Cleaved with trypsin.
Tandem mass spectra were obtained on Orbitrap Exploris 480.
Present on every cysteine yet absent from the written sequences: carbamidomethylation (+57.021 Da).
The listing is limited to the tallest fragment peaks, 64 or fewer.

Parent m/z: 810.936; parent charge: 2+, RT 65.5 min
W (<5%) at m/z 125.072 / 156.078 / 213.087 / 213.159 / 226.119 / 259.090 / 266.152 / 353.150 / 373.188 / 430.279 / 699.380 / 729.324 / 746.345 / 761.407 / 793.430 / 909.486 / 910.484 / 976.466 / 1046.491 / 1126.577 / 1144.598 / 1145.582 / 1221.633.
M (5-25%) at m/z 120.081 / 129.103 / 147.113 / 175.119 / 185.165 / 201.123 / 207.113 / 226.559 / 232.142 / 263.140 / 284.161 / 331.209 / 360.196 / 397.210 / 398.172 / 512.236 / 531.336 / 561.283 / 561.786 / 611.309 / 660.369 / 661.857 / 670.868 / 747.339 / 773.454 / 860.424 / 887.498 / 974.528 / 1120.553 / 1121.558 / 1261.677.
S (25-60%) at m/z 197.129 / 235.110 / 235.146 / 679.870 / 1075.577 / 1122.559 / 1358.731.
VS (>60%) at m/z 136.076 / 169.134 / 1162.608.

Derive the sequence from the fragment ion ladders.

Precursor at m/z 810.936 and 2+, hence neutral mass 1619.857 Da.

y ladder from the C-terminus, baseline water + proton = 19.018:
y1 175.119: +156.101 = R
y2 232.142: +57.023 = G
y3 331.209: +99.067 = V
y4 430.279: +99.070 = V
y6 660.369: +230.090 = a gap that could be E + T, or M + V
y7 773.454: +113.085 = L/I
y8 887.498: +114.044 = N
y9 974.528: +87.030 = S
y10 1075.577: +101.049 = T
y11 1162.608: +87.031 = S
y12 1261.677: +99.069 = V
y13 1358.731: +97.054 = P
The gap from the last y ion to the whole peptide (MH+) is 262.13, which corresponds to a gap that could be V + Y

b ladder from the N-terminus, baseline proton = 1.007:
b2 263.140: +262.133 = a gap that could be V + Y
b3 360.196: +97.056 = P

That gives <262.133>PVSTSNL<230.090>VVGR; these steps do not settle the rest. L stands for leucine or isoleucine, which have the same mass.

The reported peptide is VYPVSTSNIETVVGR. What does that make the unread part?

The gap of 262.133 is VY, calculated 262.132.
The gap of 230.090 is ET, calculated 230.090.
Peptide mass: 1619.852 Da (calculated).

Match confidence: confident, 99%
Assigned peaks:
- 1162.608: y11
- 136.076: imm Y
- 169.134: int(PV-28)
- 1358.731: y13
- 235.146: a2
- 197.129: int(PV)
- 679.870: y13^2
- 1075.577: y10
- 974.528: y9
- 1261.677: y12
- 660.369: y6
- 263.140: b2
- 284.161: int(PVS)
- 887.498: y8
- 773.454: y7
- 232.142: y2
- 331.209: y3
- 175.119: y1
- 360.196: b3
- 201.123: int(TV)
- 670.868: y13-18^2
- 1144.598: y11-18
- 430.279: y4
- 1145.582: y11-17
- 761.407: y14^2
- 266.152: int(PVS-18)